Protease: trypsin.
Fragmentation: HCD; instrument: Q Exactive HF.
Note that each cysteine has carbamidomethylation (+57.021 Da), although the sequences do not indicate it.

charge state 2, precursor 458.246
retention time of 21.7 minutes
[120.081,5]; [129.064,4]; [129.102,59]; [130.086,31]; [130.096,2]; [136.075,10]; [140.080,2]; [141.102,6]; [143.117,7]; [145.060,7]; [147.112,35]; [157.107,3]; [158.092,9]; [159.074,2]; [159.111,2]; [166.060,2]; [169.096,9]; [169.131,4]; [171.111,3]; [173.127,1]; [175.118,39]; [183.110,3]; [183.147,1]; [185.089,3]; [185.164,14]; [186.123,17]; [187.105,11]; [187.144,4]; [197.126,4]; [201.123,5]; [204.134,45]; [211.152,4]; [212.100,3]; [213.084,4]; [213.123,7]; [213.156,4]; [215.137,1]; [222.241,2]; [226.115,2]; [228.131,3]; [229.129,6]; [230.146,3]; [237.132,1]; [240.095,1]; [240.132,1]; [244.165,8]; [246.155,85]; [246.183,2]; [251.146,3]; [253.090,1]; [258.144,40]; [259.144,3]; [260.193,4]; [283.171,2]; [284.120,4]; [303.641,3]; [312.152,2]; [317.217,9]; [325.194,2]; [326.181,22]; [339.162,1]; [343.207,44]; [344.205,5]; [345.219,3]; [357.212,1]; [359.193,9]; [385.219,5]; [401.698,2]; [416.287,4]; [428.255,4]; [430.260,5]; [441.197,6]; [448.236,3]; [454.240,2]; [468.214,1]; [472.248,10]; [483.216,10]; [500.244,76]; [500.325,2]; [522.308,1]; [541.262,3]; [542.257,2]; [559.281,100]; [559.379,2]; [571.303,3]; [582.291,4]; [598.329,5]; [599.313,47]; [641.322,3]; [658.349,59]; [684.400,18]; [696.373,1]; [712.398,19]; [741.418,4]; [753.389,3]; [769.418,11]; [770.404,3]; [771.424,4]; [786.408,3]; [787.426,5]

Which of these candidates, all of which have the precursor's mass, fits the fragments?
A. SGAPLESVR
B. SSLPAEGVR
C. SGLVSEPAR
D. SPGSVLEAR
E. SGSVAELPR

C
Match counts for b and y ions: 3 for A, 2 for B, 9 for C, 3 for D and 4 for E.

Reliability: 99%
Identified fragments:
* 141.102 = PA-CO internal
* 143.117 = GL-CO internal
* 145.060 = b2
* 157.107 = y1-H2O
* 158.092 = y1-NH3
* 159.111 = VS-CO internal
* 169.096 = PA internal
* 171.111 = GL internal
* 175.118 = y1
* 187.105 = VS internal
* 229.129 = y2-NH3
* 230.146 = a3
* 240.132 = b3-H2O
* 246.155 = y2
* 258.144 = b3
* 326.181 = y3-NH3
* 343.207 = y3
* 357.212 = b4
* 454.240 = y4-H2O
* 472.248 = y4
* 542.257 = y5-NH3
* 559.281 = y5
* 641.322 = y6-NH3
* 658.349 = y6